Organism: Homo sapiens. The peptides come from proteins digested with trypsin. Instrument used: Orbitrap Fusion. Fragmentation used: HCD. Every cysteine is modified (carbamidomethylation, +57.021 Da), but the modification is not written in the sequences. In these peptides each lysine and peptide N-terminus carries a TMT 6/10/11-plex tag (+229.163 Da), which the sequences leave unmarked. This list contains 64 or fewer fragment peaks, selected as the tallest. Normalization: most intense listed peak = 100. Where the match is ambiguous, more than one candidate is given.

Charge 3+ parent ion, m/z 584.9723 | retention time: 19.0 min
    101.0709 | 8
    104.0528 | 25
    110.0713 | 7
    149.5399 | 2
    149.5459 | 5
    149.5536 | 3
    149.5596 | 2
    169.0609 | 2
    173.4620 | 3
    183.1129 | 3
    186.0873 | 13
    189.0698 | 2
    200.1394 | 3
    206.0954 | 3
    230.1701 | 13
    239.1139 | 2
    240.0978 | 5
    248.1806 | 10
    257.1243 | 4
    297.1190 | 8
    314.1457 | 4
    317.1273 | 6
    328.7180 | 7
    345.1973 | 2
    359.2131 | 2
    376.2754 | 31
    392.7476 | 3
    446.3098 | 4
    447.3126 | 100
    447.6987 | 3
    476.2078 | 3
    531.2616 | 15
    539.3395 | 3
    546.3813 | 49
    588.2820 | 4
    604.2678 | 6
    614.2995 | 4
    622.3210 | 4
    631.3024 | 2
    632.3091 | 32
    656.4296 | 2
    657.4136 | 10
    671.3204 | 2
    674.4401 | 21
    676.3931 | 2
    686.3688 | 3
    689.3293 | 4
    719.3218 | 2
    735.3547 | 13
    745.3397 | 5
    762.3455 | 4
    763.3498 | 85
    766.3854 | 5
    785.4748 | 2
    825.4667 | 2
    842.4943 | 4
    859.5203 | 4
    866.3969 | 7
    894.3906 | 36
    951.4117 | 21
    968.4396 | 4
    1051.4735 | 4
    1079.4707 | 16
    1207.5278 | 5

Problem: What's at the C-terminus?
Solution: Lysine, K.

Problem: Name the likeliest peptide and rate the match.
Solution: EGDTMMGQQVAK, almost certain, 99%

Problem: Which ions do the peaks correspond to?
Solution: {"immonium Q": 101.07, "immonium M": 104.05, "int. GQ": 186.09, "int. MG": 189.07, "whole tag": 230.17, "int. QQ": 257.12, "int. GQQ": 314.15, "int. MGQ": 317.13, "b1": 359.21, "y1": 376.28, "y2": 447.31, "b3": 531.26, "y3": 546.38, "b4-H2O": 614.30, "b4": 632.31, "y4-H2O": 656.43, "y4-NH3": 657.41, "y4": 674.44, "a5": 735.35, "b5-H2O": 745.34, "b5": 763.35, "y5-NH3": 785.47, "y6-NH3": 842.49, "y6": 859.52, "a6": 866.40, "b6": 894.39, "b7": 951.41, "a8": 1051.47, "b8": 1079.47, "b9": 1207.53}

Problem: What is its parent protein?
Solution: Prostaglandin reductase 1 (PTGR1, Q14914), residues 59 to 70.

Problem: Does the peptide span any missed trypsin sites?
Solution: Missed sites: 0.